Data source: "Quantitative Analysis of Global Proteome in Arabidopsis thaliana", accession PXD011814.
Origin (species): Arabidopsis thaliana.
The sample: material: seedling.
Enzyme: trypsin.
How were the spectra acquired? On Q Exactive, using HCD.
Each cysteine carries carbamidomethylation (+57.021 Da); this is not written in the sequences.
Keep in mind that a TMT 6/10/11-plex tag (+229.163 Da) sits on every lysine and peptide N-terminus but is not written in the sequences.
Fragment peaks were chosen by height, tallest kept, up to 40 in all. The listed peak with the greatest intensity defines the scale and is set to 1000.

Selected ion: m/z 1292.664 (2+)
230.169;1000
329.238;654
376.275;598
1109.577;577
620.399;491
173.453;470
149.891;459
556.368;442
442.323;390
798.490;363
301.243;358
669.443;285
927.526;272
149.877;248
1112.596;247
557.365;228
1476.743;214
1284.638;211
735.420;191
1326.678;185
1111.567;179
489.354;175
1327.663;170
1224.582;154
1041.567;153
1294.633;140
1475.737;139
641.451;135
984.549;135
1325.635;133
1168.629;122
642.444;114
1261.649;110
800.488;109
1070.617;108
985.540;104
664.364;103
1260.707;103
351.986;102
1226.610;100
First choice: VLNLEEGGAFTN[Deamidated]SSAEDMLK (99%)
Modifications: deamidation on N12
Formula: C106[13C]8H184N24[15N]2O39S
Monoisotopic mass: 2583.3144 Da
Backbone bonds with an ion: 16 of 19
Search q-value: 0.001
Protein match: Peroxiredoxin-2E, chloroplastic (PRXIIE, Q949U7)
Measured neutral mass: 2583.313 Da
Order taken from the database: S13-E16
Ion assignments:
230.169 intact tag
329.238 b1
376.275 y1
1109.577 y8
620.399 y3
556.368 b3
442.323 b2
798.490 b5
301.243 a1
669.443 b4
927.526 b6
1112.596 b9
1476.743 b12+i
735.420 y4
489.354 y2
1224.582 y9
1041.567 b8
1475.737 b12
641.451 a4
984.549 b7
1325.635 y10